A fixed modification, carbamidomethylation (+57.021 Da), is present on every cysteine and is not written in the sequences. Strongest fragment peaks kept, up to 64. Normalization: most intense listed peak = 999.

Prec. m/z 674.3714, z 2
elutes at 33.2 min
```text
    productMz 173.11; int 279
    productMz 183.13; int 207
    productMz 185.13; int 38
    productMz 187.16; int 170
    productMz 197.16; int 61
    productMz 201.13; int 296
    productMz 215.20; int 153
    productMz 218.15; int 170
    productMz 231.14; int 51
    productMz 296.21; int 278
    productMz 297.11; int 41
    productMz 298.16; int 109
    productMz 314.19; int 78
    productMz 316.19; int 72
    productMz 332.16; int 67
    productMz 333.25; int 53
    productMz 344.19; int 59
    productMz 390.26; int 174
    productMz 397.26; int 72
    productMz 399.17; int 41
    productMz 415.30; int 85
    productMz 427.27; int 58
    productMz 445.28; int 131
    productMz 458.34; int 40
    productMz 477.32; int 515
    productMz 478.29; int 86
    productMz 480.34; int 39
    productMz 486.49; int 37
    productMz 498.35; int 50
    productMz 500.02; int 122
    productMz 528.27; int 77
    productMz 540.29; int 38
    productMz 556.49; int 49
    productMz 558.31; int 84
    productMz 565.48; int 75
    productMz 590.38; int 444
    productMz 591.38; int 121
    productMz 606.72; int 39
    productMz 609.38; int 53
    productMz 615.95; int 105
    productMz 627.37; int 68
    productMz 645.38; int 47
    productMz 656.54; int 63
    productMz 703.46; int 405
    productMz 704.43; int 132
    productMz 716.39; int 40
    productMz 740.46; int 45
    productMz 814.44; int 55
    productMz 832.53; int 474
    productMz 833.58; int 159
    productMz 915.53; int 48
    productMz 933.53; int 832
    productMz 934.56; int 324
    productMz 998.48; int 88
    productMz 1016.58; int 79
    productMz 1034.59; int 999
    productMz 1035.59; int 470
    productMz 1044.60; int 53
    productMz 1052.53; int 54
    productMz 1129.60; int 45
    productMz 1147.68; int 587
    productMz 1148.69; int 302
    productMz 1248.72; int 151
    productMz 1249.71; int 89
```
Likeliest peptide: VTLTTEIISGDAK
Certainty: confident, 99%
Lower-ranked matches: none found
Modified residues: none
Elemental formula: C58H102N14O22
Calculated mass: 1346.7293 Da
Error: -0.8 ppm
Share of listed intensity explained: 82%
Backbone bonds with an ion: 11 of 12
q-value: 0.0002
Measured neutral mass: 1346.728 Da
Peak labels: 173.11: a2; 183.13: b2-H2O; 201.13: b2; 218.15: y2; 296.21: b3-H2O; 314.19: b3; 316.19: y3-NH3; 333.25: y3; 390.26: y4; 397.26: b4-H2O; 415.30: b4; 458.34: y9-H2O++; 477.32: y5; 478.29: y5 isotope; 498.35: b5-H2O; 590.38: y6; 591.38: y6 isotope; 615.95: y12-H2O++; 627.37: b6-H2O; 645.38: b6; 703.46: y7; 704.43: y7 isotope; 740.46: b7-H2O; 814.44: y8-H2O; 832.53: y8; 833.58: y8 isotope; 915.53: y9-H2O; 933.53: y9; 934.56: y9 isotope; 1016.58: y10-H2O; 1034.59: y10; 1035.59: y10 isotope; 1129.60: y11-H2O; 1147.68: y11; 1148.69: y11 isotope; 1248.72: y12; 1249.71: y12 isotope

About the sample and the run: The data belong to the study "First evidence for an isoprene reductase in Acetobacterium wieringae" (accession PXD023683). Experimental condition: organism: enrichment culture (Acetobacterium wieringae and Comamonas sp.); material: cells; medium: H2/bicarbonate minimal medium; treatment: isoprene; time: 10 days. The proteins were cleaved with trypsin. Measured on Orbitrap Fusion Lumos (HCD). Fragment masses are of low resolution, good to about 0.5 m/z.